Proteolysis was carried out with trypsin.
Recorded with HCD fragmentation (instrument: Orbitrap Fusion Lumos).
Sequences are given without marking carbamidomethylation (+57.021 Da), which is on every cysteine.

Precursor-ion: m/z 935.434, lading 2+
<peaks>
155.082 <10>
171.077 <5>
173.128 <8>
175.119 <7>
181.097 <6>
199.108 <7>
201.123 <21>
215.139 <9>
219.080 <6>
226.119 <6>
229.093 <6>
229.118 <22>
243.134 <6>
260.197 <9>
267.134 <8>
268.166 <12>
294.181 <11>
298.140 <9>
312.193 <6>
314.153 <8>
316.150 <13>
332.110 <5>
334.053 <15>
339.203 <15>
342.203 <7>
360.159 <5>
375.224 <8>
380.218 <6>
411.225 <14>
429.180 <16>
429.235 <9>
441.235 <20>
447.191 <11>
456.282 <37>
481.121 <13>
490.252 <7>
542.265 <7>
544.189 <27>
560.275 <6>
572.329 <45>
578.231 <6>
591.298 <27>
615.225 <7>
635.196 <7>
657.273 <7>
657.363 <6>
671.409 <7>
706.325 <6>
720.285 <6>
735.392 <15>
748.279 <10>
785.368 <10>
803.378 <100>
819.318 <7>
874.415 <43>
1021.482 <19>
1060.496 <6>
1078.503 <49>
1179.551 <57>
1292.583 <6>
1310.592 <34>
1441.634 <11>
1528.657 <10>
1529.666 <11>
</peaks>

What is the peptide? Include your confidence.
LDISMMTGFAPDTDDLK
Confidence: 0.99

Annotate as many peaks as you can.
201.12: a2
219.08: internal-SM
229.12: b2
260.20: y2
298.14: internal-DIS-H2O
316.15: internal-DIS
332.11: internal-DTD
342.20: b3
375.22: y3
411.23: b4-H2O
429.24: b4
447.19: internal-DISM
490.25: y4
542.27: b5-H2O
544.19: internal-PDTDD
560.28: b5
591.30: y5
657.27: internal-PDTDDL
706.33: y6
785.37: y7-H2O
803.38: y7
874.42: y8
1021.48: y9
1060.50: y10-H2O
1078.50: y10
1179.55: y11
1292.58: y12-H2O
1310.59: y12
1441.63: y13
1528.66: y14
1529.67: y14 iso1

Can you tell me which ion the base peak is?
Peak at m/z 803.378, assigned y7: the last 7 residues (PDTDDLK), charge 1+.

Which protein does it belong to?
Complement C3 (C3, P01024), residues 1403 to 1419.

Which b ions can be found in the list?
b2, b3, b4 and b5.